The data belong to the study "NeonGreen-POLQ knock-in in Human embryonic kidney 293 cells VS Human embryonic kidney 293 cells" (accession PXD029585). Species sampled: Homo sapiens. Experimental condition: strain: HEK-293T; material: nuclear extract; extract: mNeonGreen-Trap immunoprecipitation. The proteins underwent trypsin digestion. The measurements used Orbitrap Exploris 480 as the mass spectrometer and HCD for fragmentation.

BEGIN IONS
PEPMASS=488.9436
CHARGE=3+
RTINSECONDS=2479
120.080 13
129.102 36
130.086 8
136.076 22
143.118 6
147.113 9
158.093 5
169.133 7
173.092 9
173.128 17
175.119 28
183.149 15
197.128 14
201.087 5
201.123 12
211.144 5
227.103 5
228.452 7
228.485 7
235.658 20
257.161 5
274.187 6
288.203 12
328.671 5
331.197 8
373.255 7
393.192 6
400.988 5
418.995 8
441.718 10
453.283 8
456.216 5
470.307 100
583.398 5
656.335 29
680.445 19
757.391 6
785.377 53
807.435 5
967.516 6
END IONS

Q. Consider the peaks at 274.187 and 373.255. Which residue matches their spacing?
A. The spacing comes out at 99.068. That corresponds to valine (V), residue mass 99.068.

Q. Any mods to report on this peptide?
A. No reportable modification.

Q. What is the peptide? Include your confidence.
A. TVRSPDEPLPVVR
Confidence: 0.99

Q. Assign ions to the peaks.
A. y1 at 175.119 | y2 at 274.187 | y3 at 373.255 | y4 at 470.307 | y4++ at 235.658 | y5 at 583.398 | y6 at 680.445 | b2 at 201.123 | b6 at 656.335 | b6++ at 328.671 | b7 at 785.377 | b7++ at 393.192 | b8++ at 441.718 | y1-NH3 at 158.093 | y2-NH3 at 257.161 | y4-NH3 at 453.283 | a2 at 173.128 | int PV-CO at 169.133 | int PL-CO at 183.149 | int PV at 197.128 | int PL at 211.144 | int EP at 227.103 | int RSPD at 456.216

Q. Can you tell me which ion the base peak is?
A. m/z 470.307 is y4: the last 4 residues (PVVR), charge 1+.